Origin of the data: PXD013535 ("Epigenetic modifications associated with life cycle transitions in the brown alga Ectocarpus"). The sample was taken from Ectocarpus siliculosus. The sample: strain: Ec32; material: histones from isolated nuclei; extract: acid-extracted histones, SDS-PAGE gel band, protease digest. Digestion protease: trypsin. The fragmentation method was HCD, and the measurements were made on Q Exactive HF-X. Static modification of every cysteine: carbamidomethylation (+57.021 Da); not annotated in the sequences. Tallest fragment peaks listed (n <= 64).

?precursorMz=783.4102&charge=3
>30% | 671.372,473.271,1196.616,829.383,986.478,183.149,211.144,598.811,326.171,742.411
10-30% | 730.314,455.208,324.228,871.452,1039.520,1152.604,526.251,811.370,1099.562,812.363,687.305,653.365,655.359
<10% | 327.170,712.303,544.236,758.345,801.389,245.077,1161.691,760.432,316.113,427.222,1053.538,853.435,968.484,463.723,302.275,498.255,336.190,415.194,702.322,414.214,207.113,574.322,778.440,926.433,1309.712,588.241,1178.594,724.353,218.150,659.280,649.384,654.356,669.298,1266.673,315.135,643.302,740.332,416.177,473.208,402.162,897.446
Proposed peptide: AASGEQWVPILPIDEAPTPGTAK
Estimated probability: 99%
Modifications: none
Formula: C106H166N26O34
Taxon: Ectocarpus siliculosus
Cleavage: one end was not made by the enzyme
Annotation:
- y2, 218.150
- y5, 473.271
- y6, 574.322
- y7, 671.372
- y7(2+), 336.190
- y8, 742.411
- y9, 871.452
- y10, 986.478
- y11, 1099.562
- y12, 1196.616
- y12(2+), 598.811
- y13(2+), 655.359
- b5, 416.177
- b6, 544.236
- b7, 730.314
- b8, 829.383
- b9, 926.433
- b10, 1039.520
- b11, 1152.604
- y7-H2O, 653.365
- y9-H2O, 853.435
- y9-H2O(2+), 427.222
- b7-H2O, 712.303
- b8-H2O, 811.370
- b8-NH3, 812.363
- a7, 702.322
- a8, 801.389
- internal PI-CO, 183.149
- internal PI, 211.144
- internal DE, 245.077
- internal DEA, 316.113
- internal PIL, 324.228
- internal PID, 326.171
- internal SGEQ, 402.162
- internal QWV, 414.214
- internal PIDEA, 526.251